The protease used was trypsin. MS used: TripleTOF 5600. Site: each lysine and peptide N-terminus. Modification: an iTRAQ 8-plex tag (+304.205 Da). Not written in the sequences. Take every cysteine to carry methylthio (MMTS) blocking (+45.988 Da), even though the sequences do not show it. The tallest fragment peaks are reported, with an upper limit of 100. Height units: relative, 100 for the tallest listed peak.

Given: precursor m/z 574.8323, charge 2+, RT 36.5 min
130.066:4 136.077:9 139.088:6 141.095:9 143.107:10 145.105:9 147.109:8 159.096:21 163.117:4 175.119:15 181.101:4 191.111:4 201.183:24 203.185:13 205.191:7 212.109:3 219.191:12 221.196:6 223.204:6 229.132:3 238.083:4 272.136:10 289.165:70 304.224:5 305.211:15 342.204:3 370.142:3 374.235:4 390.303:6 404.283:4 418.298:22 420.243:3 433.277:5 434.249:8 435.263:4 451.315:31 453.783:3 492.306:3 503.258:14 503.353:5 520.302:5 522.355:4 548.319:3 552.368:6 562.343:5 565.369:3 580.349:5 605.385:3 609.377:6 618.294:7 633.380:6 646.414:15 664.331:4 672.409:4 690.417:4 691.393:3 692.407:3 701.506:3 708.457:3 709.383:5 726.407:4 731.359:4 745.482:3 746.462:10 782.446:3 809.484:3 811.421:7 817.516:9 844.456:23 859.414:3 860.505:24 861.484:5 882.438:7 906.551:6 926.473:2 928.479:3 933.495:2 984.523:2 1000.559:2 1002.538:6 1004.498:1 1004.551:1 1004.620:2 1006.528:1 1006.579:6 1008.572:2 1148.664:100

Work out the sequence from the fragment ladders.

With a charge of 2+, the precursor at m/z 574.8323 amounts to 1147.650 Da as a neutral molecule.

y ions, from the C-terminus, starting at water plus a proton (19.018):
y1 175.119: +156.101 = R
y2 289.165: +114.046 = N
y4 503.258: +214.093 = a gap that fits D + V (order open)
y5 618.294: +115.036 = D
y6 731.359: +113.065 = L/I
From: last y ion; to: whole peptide (MH+); difference: 417.30 = L/I with the terminal +304.21

b fragments, read from the N-terminus, starting with one proton (1.007):
b1 418.298: +417.291 = L/I with the terminal +304.21
b3 646.414: +228.116 = a gap that fits D + L/I, or E + V (order open)
b4 745.482: +99.068 = V
b5 860.505: +115.023 = D
Subtract the last b ion from the whole peptide (MH+, less water): 270.14 = a gap that fits N + R (order open)

LLDVDNR matches; calculated mass 1147.650 Da. Telling L from I takes more than these masses.

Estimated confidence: 0.98
Peak annotations:
175.119	y1
272.136	y2-NH3
289.165	y2
305.211	whole tag
390.303	a1
418.298	b1
503.258	y4
618.294	y5
646.414	b3
731.359	y6
745.482	b4
860.505	b5
1148.664	p